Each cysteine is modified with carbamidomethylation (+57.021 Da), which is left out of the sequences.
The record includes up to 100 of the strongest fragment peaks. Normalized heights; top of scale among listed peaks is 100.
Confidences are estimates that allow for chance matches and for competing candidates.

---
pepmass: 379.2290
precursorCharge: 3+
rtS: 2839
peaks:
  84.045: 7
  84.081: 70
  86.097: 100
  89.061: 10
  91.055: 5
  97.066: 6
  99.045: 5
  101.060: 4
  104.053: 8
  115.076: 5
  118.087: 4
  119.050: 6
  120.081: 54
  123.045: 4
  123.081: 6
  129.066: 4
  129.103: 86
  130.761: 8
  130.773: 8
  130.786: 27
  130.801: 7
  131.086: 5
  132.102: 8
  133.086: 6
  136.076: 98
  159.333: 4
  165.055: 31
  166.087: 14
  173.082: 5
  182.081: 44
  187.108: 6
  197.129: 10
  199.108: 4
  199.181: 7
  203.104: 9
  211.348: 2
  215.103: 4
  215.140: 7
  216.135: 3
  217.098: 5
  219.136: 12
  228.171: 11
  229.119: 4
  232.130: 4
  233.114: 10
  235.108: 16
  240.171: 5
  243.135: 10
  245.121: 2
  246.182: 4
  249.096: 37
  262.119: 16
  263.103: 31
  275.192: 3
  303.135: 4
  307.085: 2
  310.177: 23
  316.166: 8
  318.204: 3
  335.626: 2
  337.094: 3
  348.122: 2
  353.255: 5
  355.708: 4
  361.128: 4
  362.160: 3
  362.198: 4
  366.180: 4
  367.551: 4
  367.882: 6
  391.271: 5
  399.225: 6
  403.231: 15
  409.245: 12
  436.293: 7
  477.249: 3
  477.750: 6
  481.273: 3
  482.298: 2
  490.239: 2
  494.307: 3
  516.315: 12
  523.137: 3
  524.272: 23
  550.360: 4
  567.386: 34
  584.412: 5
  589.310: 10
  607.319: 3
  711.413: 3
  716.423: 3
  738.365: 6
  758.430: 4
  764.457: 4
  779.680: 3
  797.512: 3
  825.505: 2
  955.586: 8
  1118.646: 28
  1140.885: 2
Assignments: y1 = 182.081, y2 = 310.177, y3 = 409.245, y4 = 524.272, b2²⁺ = 129.103, b2-NH3 = 240.171, b3-NH3 = 353.255, b4-NH3 = 482.298, b6-NH3²⁺ = 355.708, imm. E-H2O = 84.045, imm. K-NH3 = 84.081, imm. L/I = 86.097, imm. Y = 136.076
Likeliest peptide: KKIELDVKY (confidence 99%)
Mods: none
Bond coverage: 5 of 8
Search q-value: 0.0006
Source protein: BAR/IMD domain-containing adapter protein 2-like 1 (BAIAP2L1, Q9UHR4)
Species: Homo sapiens
Measured neutral mass: 1134.665 Da
Order not fixed by the main ion series: I3-L5

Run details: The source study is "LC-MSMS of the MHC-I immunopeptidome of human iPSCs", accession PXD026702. The material is from Homo sapiens. The study profiles MHC class I-presented peptides of human induced pluripotent stem cells to find pluripotency-associated peptides that could serve as shared tumor-specific antigens. Three iPSC lines were analysed either untreated or after interferon gamma treatment to raise MHC-I levels, each in two technical injections. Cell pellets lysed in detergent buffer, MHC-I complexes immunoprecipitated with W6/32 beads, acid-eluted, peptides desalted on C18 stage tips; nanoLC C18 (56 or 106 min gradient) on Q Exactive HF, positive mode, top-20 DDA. Sample details: strain: Fibro-iPSC; material: cells; treatment: interferon gamma; dose: 40 ng/mL; time: 72 hours; extract: MHC class I immunoprecipitation (W6/32). No enzymatic digestion preceded the measurement of these peptides. Instrument = Q Exactive HF.